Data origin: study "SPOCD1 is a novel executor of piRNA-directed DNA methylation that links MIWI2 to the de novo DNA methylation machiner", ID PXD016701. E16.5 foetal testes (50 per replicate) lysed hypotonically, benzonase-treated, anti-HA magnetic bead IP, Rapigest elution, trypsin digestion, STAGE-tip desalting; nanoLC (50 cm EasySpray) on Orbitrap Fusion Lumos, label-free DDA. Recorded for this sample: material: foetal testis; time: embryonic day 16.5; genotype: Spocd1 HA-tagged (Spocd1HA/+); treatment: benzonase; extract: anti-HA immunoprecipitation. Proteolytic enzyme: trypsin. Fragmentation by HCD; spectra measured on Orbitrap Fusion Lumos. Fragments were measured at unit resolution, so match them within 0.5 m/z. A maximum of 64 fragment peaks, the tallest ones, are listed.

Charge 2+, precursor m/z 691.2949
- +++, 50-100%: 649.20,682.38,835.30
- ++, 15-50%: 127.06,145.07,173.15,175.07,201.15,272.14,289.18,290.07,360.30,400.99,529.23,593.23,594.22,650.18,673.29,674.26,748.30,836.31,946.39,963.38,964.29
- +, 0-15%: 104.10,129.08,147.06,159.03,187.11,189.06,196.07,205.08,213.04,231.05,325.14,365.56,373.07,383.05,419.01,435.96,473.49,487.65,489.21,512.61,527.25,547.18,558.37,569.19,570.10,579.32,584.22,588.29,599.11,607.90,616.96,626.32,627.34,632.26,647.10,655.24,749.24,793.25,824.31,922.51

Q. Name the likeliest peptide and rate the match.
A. MGTEQSVC[Carbamidomethyl]EANR - very strong, 99%

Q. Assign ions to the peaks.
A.
- y1, 175.07
- b2, 189.06
- b3-18 or y2-17, 272.14
- y2, 289.18
- b3, 290.07
- y3, 360.30
- b4, 419.01
- y4, 489.21
- b5-18, 529.23
- b5, 547.18
- y5, 649.20
- y5 isotope, 650.18
- precursor-18^2+, 682.38
- y6, 748.30
- y6 isotope, 749.24
- y7, 835.30
- y7 isotope, 836.31
- y8-17, 946.39
- y8, 963.38
- y8 isotope, 964.29

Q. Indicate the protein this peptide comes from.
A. Serine-protein kinase ATM (Atm, Q62388), residues 556 to 567.

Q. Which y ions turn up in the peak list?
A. y1, y2, y3, y4, y5, y6, y7 and y8.